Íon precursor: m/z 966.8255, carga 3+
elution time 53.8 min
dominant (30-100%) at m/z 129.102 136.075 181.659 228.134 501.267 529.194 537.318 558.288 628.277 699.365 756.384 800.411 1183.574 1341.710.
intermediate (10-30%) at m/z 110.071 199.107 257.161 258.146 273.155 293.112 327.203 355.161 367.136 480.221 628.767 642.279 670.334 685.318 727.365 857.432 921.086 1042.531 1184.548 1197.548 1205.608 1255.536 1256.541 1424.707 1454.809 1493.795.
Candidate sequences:
1. [Carbamidomethyl]-SKPEDLPSDNDILIVYELTPTPEQK | very low
2. SK[Carbamidomethyl]PEDLPSDNDILIVYELTPTPEQK | very low
Localization is not certain.
Observed mass: 2897.455 Da
Fragment assignments (first sequence): y1-18 (129.102) | imm. Y (136.075) | y2-18 (257.161) | y2-17 (258.146) | b2 (273.155) | int(PEQ) (355.161) | y4 (501.267) | b11^2+ (628.277) | y6 (699.365) | b6 (727.365) | y7 (800.411) | y9 (1042.531) | y10 (1205.608) | b11 (1255.536) | b11 isotope (1256.541)

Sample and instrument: Taxonomy: Mus musculus. Sample conditions: material: keratinocytes; genotype: Cre-inducible TurboID-MAP3K1 transgenic. The proteins were cleaved with trypsin. Spectra were acquired by HCD fragmentation; the instrument was Orbitrap Eclipse.